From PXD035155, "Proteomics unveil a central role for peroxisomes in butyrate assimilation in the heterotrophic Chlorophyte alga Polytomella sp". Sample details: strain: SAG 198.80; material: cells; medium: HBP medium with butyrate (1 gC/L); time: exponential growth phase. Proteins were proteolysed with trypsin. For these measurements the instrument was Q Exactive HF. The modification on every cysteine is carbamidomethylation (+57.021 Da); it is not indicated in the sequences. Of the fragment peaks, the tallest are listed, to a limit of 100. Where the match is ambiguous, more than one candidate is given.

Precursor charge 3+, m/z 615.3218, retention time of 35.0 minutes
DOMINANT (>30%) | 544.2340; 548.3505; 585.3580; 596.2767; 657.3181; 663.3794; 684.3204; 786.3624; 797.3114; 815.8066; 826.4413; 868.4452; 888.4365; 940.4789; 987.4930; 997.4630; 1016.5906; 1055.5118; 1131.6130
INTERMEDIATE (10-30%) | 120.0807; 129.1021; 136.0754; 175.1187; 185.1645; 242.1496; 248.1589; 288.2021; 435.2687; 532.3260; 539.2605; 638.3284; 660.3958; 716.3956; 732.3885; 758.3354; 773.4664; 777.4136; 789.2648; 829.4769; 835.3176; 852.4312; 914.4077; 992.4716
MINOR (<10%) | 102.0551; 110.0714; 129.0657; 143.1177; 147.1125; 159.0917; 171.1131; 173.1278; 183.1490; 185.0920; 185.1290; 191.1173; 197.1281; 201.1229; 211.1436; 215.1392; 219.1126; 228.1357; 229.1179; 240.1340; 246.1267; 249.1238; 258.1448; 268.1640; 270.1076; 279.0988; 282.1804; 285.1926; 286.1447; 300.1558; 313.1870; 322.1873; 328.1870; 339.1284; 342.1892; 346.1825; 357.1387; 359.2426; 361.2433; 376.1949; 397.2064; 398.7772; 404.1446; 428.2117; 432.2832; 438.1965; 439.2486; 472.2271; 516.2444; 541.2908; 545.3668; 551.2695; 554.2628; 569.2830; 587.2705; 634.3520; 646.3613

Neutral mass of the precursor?
1842.944 Da = 3 × (m/z − 1.00728).

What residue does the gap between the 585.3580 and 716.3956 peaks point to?
The peaks are 131.0376 apart, matching methionine (M) with residue mass 131.0405.

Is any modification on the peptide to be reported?
No, none to report.

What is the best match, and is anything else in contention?
EREEIEQTLMPLVEK (0.99)

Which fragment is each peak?
a(1) (102.0551); y(1)-H2O (129.1021); y(1) (147.1125); y(2)-H2O (258.1448); b(4) (544.2340); y(5) (585.3580); b(5) (657.3181); y(6) (716.3956); b(6) (786.3624); y(7) (829.4769); b(7) (914.4077); b(8)-H2O (997.4630)